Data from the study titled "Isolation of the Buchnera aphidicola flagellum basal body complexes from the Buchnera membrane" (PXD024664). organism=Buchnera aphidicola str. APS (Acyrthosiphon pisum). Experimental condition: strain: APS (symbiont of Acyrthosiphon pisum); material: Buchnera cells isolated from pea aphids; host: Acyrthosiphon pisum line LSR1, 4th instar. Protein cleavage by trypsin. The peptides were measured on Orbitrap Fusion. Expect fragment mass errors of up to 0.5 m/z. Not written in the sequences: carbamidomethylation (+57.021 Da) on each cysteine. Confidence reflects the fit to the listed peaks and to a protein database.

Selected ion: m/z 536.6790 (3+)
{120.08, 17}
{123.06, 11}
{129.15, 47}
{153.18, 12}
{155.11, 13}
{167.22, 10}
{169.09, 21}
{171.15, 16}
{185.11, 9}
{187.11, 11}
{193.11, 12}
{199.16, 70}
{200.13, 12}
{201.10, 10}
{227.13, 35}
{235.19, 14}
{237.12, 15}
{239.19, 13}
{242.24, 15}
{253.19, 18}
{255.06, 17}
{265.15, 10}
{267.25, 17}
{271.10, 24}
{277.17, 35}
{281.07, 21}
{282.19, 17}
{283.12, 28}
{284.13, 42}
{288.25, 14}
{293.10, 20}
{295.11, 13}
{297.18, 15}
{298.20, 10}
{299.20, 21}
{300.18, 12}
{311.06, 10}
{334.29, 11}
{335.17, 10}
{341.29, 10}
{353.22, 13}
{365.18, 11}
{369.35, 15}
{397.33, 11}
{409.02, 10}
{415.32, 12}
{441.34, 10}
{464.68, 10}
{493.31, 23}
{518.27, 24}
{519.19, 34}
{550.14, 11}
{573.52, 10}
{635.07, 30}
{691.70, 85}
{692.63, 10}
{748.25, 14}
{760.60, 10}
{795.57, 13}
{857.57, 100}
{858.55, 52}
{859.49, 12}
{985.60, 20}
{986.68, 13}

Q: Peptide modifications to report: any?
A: None to report.

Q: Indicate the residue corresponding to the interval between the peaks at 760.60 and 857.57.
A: Taking the difference yields 96.97, in agreement with proline (P), residue mass 97.05.

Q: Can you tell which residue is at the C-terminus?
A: Arginine, i.e. R.

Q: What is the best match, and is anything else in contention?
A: IILGLIKPNSGTIIR (prob. 99%)

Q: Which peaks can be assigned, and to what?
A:
  199.16 a(2)
  227.13 b(2)
  288.25 y(2)
  397.33 b(4)
  550.14 y(10) 2+
  635.07 y(12) 2+
  691.70 y(13) 2+
  748.25 y(14) 2+
  760.60 y(7)
  857.57 y(8)
  858.55 y(8) 13C
  985.60 y(9)
  986.68 y(9) 13C

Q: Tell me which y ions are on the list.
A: y2, y7, y8, y9, y10, y12, y13 and y14.

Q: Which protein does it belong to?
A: Zinc import ATP-binding protein ZnuC (znuC, P57403), residues 49 to 63.